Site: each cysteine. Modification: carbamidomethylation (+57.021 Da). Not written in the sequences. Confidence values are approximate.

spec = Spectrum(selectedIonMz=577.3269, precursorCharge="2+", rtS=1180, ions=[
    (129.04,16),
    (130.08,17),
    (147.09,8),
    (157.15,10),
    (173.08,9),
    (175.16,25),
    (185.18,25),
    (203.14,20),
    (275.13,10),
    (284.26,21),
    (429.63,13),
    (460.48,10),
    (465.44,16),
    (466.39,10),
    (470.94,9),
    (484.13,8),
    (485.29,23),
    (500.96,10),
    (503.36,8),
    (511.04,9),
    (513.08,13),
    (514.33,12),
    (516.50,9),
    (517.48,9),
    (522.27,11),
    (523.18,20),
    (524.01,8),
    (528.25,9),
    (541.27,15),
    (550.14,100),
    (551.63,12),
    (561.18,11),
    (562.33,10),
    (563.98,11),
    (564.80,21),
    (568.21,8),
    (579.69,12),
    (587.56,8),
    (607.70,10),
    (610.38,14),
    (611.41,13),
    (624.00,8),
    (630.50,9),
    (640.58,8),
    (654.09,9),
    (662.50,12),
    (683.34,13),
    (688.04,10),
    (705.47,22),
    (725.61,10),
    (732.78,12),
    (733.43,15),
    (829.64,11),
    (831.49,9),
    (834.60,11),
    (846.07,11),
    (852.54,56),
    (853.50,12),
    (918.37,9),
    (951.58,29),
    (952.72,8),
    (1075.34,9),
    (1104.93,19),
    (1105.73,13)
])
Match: TTVFTTDLKK
Confidence: 0.99
Explained intensity: 42%; Cleavages seen: 7 of 9; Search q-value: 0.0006
Annotated peaks: b5 = 550.14, y7 = 852.54, y8 = 951.58, b2-H2O = 185.18, a2 = 175.16, y4-H2O = 485.29, y6 = 705.47, b3-H2O = 284.26, b2 = 203.14, y1-NH3 = 130.08, y7+i = 853.50, y2 = 275.13, precursor-H2O^2 = 568.21, y8+i = 952.72, y4 = 503.36, y1 = 147.09

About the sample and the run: Taxonomy: Buchnera aphidicola str. APS (Acyrthosiphon pisum). Experimental condition: strain: APS (symbiont of Acyrthosiphon pisum); material: Buchnera cells isolated from pea aphids; host: Acyrthosiphon pisum line LSR1, 4th instar. Digestion was done with trypsin. Spectra were acquired on Orbitrap Fusion. Fragment masses are of low resolution, good to about 0.5 m/z.